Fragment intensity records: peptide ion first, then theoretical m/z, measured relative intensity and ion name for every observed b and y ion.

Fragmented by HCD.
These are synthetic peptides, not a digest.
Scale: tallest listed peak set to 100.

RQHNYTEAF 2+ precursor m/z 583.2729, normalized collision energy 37
166.0863; 66 = y1
237.1234; 26 = y2
268.6380; 100 = b4 2+
285.1670; 16 = b2
350.1697; 58 = b5 2+
400.6935; 27 = b6 2+
422.2259; 50 = b3
465.2148; 26 = b7 2+
500.7334; 6 = b8 2+
536.2688; 63 = b4
699.3322; 27 = b5
800.3798; 14 = b6
929.4224; 38 = b7
1000.4595; 7 = b8

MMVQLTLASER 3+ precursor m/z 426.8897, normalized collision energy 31
175.1190; 45 = y1
263.0883; 32 = b2
304.1616; 3 = y2
362.1566; 16 = b3
391.1936; 8 = y3
462.2307; 100 = y4
490.2152; 21 = b4
575.3148; 86 = y5
676.3624; 25 = y6
789.4465; 9 = y7

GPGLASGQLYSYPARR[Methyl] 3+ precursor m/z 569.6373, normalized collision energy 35
155.0815; 26 = b2
189.1346; 17 = y1
212.1030; 37 = b3
257.1664; 2 = y4 2+
325.1870; 4 = b4
338.6981; 2 = y5 2+
382.2141; 3 = y6 2+
396.2242; 2 = b5
463.7458; 3 = y7 2+
513.3256; 6 = y4
520.2878; 9 = y8 2+
584.3171; 3 = y9 2+
612.8278; 17 = y10 2+
656.3439; 57 = y11 2+
676.3889; 2 = y5
691.8624; 100 = y12 2+
748.4044; 18 = y13 2+
763.4210; 5 = y6
776.9152; 67 = y14 2+
825.4415; 3 = y15 2+
926.4843; 4 = y7
1194.5790; 2 = b12

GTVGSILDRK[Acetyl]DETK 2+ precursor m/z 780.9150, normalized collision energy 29
147.1128; 43 = y1
159.0764; 14 = b2
248.1605; 100 = y2
258.1448; 7 = b3
315.1663; 6 = b4
377.2031; 39 = y3
402.1983; 12 = b5
492.2300; 12 = y4
515.2824; 4 = b6
580.3195; 14 = y9 2+
623.8355; 29 = y10 2+
652.3463; 93 = y11 2+
657.3384; 4 = b12 2+
662.3356; 5 = y5
701.8804; 85 = y12 2+
707.8622; 7 = b13 2+
743.3934; 20 = b8
752.4043; 12 = y13 2+
818.4366; 61 = y6
899.4945; 5 = b9
933.4636; 44 = y7
1046.5476; 67 = y8
1069.6000; 7 = b10
1159.6317; 37 = y9
1184.6270; 73 = b11
1246.6637; 17 = y10
1303.6852; 67 = y11
1313.6696; 97 = b12
1414.7173; 42 = b13

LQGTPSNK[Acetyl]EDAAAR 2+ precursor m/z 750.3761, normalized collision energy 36
175.1190; 9 = y1
242.1499; 33 = b2
246.1561; 4 = y2
299.1714; 15 = b3
317.1932; 5 = y3
388.2303; 33 = y4
400.2191; 3 = b4
458.7278; 1 = y8 2+
503.2572; 12 = y5
550.7702; 27 = y10 2+
592.2831; 3 = b11 2+
601.2940; 1 = y11 2+
632.2998; 13 = y6
802.4053; 11 = y7
916.4483; 12 = y8
1003.4803; 19 = y9
1100.5331; 100 = y10
1201.5808; 4 = y11
1258.6022; 39 = y12

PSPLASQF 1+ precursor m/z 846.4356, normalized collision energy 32
185.0921; 24 = b2
282.1448; 14 = b3
294.1448; 10 = y2
381.1768; 11 = y3
395.2289; 56 = b4
452.2140; 9 = y4
466.2660; 57 = b5
553.2980; 21 = b6
662.3508; 100 = y6
681.3566; 10 = b7
749.3828; 6 = y7

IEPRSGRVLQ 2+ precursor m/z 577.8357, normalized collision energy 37
147.0764; 14 = y1
243.1339; 7 = b2
260.1605; 4 = y2
398.7249; 9 = b7 2+
408.2459; 1 = y7 2+
448.2591; 21 = b8 2+
456.7723; 100 = y8 2+
496.2878; 2 = b4
504.8011; 5 = b9 2+
521.2936; 2 = y9 2+
572.3515; 3 = y5
659.3835; 9 = y6
895.5108; 20 = b8

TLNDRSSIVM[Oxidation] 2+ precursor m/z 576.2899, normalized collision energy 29
166.0532; 100 = y1
215.1390; 16 = b2
265.1216; 57 = y2
378.2057; 2 = y3
387.6907; 1 = b7 2+
444.2327; 2 = b8 2+
493.7669; 2 = b9 2+
600.3100; 3 = b5
687.3420; 2 = b6
708.3709; 3 = y6
774.3741; 16 = b7
823.3978; 7 = y7
887.4581; 85 = b8
937.4407; 64 = y8
986.5266; 91 = b9
1050.5248; 2 = y9

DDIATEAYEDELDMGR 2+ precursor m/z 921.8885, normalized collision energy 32
175.1190; 11 = y1
231.0612; 21 = b2
232.1404; 19 = y2
344.1452; 35 = b3
363.1809; 56 = y3
415.1823; 17 = b4
478.2079; 17 = y4
591.2919; 20 = y5
645.2726; 10 = b6
720.3345; 35 = y6
835.3615; 35 = y7
964.4041; 51 = y8
1127.4674; 100 = y9
1198.5045; 92 = y10
1327.5471; 54 = y11
1428.5947; 60 = y12
1499.6318; 40 = y13